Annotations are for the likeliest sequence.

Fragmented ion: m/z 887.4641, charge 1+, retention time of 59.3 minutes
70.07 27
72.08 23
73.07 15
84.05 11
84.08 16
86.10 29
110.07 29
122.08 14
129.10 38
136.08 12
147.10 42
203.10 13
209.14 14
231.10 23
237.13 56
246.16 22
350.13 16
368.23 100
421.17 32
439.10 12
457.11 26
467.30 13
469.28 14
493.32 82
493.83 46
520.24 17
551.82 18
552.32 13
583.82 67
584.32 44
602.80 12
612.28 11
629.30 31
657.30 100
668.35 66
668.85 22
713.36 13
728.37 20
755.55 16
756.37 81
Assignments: 72.08 -> immonium V; 84.05 -> immonium E-H2O; 86.10 -> immonium L/I; 110.07 -> immonium H; 136.08 -> immonium Y; 350.13 -> b3; 368.23 -> y3; 421.17 -> b4; 467.30 -> y4; 520.24 -> b5; 629.30 -> a6; 657.30 -> b6; 728.37 -> a7; 756.37 -> b7
Ranked matches:
1. GEYAVHVL [0.65]
2. GEYAVHVI [0.30]
These differ only by I and L, which have the same mass.
Precursor neutral mass: 886.457 Da

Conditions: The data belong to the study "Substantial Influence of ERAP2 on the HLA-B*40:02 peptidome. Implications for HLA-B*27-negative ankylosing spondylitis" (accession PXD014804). The sample analysed here came from Homo sapiens. The study asks how the aminopeptidase ERAP2 shapes the peptide repertoire presented by HLA-B*40:02, an MHC class I allele linked to ankylosing spondylitis. HLA-B*40:02-bound peptides from wild-type and CRISPR ERAP2-knockout C1R-B*40:02 transfectant cells were compared by label-free quantitative LC-MS/MS, with three independent preparations per cell line. The spectra come from peptides that were not subjected to protease digestion. The peptide ions were fragmented by HCD; the mass spectrometer was Q Exactive.